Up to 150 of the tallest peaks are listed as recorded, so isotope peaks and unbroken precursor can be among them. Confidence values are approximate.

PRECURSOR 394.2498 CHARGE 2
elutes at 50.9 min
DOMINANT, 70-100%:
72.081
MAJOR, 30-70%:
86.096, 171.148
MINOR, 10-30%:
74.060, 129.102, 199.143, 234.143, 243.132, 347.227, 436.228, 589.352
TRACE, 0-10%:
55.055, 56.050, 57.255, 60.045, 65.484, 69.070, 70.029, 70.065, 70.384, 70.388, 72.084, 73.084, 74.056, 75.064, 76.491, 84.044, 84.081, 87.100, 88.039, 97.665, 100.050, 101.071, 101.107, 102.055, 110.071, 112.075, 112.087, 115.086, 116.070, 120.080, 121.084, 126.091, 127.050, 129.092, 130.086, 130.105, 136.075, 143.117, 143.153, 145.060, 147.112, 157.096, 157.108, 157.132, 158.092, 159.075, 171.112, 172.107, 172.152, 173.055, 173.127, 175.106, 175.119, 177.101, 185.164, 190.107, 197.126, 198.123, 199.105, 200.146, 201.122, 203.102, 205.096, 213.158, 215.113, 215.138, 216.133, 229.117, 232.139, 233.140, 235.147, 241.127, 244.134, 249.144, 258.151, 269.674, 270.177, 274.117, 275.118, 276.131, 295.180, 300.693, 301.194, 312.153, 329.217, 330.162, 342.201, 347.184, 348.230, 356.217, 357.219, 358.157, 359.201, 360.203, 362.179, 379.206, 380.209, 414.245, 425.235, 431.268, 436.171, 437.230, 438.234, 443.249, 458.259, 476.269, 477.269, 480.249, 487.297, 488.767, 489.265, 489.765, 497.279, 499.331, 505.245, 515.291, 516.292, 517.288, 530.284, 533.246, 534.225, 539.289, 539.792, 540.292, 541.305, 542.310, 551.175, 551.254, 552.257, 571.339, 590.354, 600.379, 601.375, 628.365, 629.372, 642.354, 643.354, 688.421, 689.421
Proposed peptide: VVLEISK
Conf.: 99%
Next best: none found
Precursor error: -0.1 ppm
Matched intensity: 71%
Bond coverage: 6 of 6
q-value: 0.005
Neutral mass: 786.485 Da
Order not shown by the fragments: none
Ion assignments:
y1 +K: 147.11
y2 +S: 234.14
y3 +I: 347.23
y4 +E: 476.27
y5 +L: 589.35
y5^2+: 295.18
y6 +V: 688.42
b2 +VV: 199.14
y1-H2O: 129.10
y1-NH3: 130.09
y2-H2O: 216.13
y3-H2O: 329.22
y4-H2O: 458.26
y5-H2O: 571.34
a2: 171.15
internal IS-CO: 173.13
internal VL-CO: 185.16
internal IS: 201.12
internal VL: 213.16
internal LE-CO: 215.14
internal LE: 243.13
internal EIS-H2O: 312.15
internal EIS: 330.16
internal VLE: 342.20
internal LEI: 356.22
internal LEIS: 443.25
imm S: 60.05
imm V: 72.08
imm E-H2O: 84.04
imm K-NH3: 84.08
imm L/I: 86.10
imm K: 101.11
imm E: 102.06
imm V M+1: 73.08
imm L/I M+1: 87.10
y1-H2O M+1: 130.11
a2 M+1: 172.15
b2 M+1: 200.15
y2 M+1: 235.15
internal LE M+1: 244.13
y3 M+1: 348.23
internal LEI M+1: 357.22
y4 M+1: 477.27
y5 M+1: 590.35
y6 M+1: 689.42

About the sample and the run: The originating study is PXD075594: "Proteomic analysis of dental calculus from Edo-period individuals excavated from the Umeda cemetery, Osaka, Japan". Calculus (<10 mg) decalcified with EDTA (Tryps-IN protocol); EDTA supernatant and washed pellet fractions digested with trypsin and Lys-C, C18 StageTip cleanup; LC-MS/MS on Orbitrap Q Exactive Plus. Conditions of this sample: organism: Homo sapiens; material: dental calculus (archaeological). Enzyme used for proteolysis: trypsin. Spectra from Q Exactive Plus, fragmentation method HCD.